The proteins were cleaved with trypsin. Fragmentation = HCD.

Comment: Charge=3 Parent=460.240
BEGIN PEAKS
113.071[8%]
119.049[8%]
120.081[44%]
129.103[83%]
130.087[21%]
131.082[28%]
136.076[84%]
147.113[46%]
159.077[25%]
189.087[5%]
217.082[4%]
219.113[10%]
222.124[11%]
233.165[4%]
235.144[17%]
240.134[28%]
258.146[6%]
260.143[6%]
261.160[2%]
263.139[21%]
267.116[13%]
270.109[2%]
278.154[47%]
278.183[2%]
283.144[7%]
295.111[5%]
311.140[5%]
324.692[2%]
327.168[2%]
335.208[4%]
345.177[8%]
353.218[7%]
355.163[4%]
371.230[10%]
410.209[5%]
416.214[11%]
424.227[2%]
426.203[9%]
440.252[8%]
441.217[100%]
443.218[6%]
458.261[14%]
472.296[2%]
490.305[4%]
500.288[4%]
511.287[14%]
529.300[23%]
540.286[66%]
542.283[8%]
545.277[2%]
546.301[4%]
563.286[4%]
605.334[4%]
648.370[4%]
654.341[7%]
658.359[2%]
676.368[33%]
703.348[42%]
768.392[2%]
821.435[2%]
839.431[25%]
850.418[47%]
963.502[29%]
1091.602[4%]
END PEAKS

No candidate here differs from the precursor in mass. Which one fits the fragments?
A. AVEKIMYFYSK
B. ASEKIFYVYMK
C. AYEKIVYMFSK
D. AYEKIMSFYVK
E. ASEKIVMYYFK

Candidate B: ASEKIFYVYMK. Tally of matched b and y ions: 3 for A, 15 for B, 3 for C, 3 for D and 9 for E.

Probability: 99%
Assigned peaks: 147.113: y1 | 278.154: y2 | 441.217: y3 | 540.286: y4 | 703.348: y5 | 850.418: y6 | 963.502: y7 | 1091.602: y8 | 546.301: y8^2+ | 654.341: y10^2+ | 159.077: b2 | 416.214: b4 | 529.300: b5 | 676.368: b6 | 839.431: b7 | 129.103: y1-H2O | 130.087: y1-NH3 | 260.143: y2-H2O | 270.109: b3-H2O | 511.287: b5-H2O | 658.359: b6-H2O | 542.283: b9-H2O^2+ | 131.082: a2 | 648.370: a6 | 189.087: internal-SE-CO | 217.082: internal-SE | 233.165: internal-IF-CO | 235.144: internal-YV-CO | 240.134: internal-EK-H2O | 258.146: internal-EK | 261.160: internal-IF | 263.139: internal-YV | 267.116: internal-YM-CO | 283.144: internal-FY-CO | 295.111: internal-YM | 311.140: internal-FY | 327.168: internal-SEK-H2O | 345.177: internal-SEK | 353.218: internal-EKI-H2O | 371.230: internal-EKI | 410.209: internal-FYV | 424.227: internal-IFY | 426.203: internal-YVY | 458.261: internal-SEKI | 120.081: immonium F | 136.076: immonium Y